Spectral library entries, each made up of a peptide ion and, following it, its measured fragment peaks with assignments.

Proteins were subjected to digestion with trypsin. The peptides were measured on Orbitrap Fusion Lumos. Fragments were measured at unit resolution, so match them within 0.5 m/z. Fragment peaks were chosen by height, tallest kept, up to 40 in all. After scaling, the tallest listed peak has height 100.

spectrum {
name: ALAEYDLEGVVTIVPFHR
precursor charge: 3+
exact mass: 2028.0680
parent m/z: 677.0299
556.3,100.00 (y4)
968.6,86.13 (y8)
869.5,85.79 (y7)
1124.7,60.01 (y10)
655.4,52.00 (y5)
1253.8,28.05 (y11)
768.5,25.56 (y6)
157.1,23.17 (y1-H2O or a2)
659.4,23.14
185.1,22.44 (b2)
877.5,17.11 (a8)
256.2,12.37 (b3)
962.5,11.83 (b9)
823.6,11.13
887.6,11.13 (y15^2+)
1067.8,11.01 (y9)
1061.6,10.77 (b10)
582.1,10.28
923.1,10.22 (y16^2+)
778.4,9.75
970.5,9.28
479.3,9.01
563.1,8.88 (y10^2+)
201.2,8.78
660.3,8.74
514.3,8.59
631.4,8.53 (b12^2+)
592.3,8.51 (y15^3+)
539.3,8.51 (y4-NH3)
649.4,8.14
663.3,7.83 (b6)
905.5,7.68 (b8)
776.5,7.64 (b7)
459.2,7.59 (y3)
849.5,7.55
640.8,7.54
822.8,7.08
278.7,7.01 (y4^2+)
637.6,6.94
546.4,6.90
}
P(correct): 0.99

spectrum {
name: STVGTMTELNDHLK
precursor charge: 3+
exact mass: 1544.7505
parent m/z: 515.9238
969.6,100.00 (y8)
630.0,95.41 (y11^2+)
687.5,70.82
868.5,51.29 (y7)
739.4,45.37 (y6)
679.5,44.80 (y12^2+)
723.1,42.14
626.4,41.06 (y5)
621.0,40.45 (y11-H2O^2+)
498.3,38.33
670.5,35.05 (y12-H2O^2+)
573.2,31.78
551.0,28.14 (y9^2+)
831.4,27.87
485.5,27.58 (y8^2+)
1100.6,24.55 (y9)
601.6,24.50 (y10^2+)
592.5,21.57 (y10-H2O^2+)
507.4,19.24
171.2,17.67 (b2-H2O)
417.3,17.55
189.1,17.39 (b2)
397.3,17.28 (y3)
161.1,17.20 (a2)
270.2,17.18 (b3-H2O)
399.2,16.48
611.7,15.92
480.4,14.89
916.6,14.61
493.4,14.59
583.5,14.29
823.5,14.22
470.4,13.92
155.1,13.86
497.2,13.74
704.5,13.58
510.1,13.53 (p-H2O^3+)
817.5,13.03
591.4,12.57
502.2,12.34
}
P(correct): 0.99

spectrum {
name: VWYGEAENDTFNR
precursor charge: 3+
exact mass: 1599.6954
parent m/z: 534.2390
260.0,100.00
444.0,79.88
469.1,72.31
323.0,67.58
766.4,58.84 (y6)
650.4,53.37
537.3,52.64 (y4)
641.7,50.10
436.3,49.93 (y3)
707.6,49.37
652.4,47.49 (y5)
743.6,45.39
286.1,36.60 (b2)
635.4,35.64 (b5)
516.2,35.08
685.6,32.69
678.5,30.74
292.1,30.25
749.4,27.39
572.4,26.68
258.2,25.61 (a2)
506.3,24.79 (b4)
634.6,22.44
640.9,20.84
525.1,20.58
708.5,20.58
779.4,19.59
607.3,18.92 (a5)
520.4,17.94 (y4-NH3)
200.1,16.87
679.4,16.67
501.1,16.64
289.2,15.78 (y2)
350.1,15.78
966.5,15.75 (y8)
499.4,15.71
878.4,15.67 (y7-NH3)
748.5,15.54
421.3,15.27 (a3)
517.1,15.19
}
P(correct): 0.99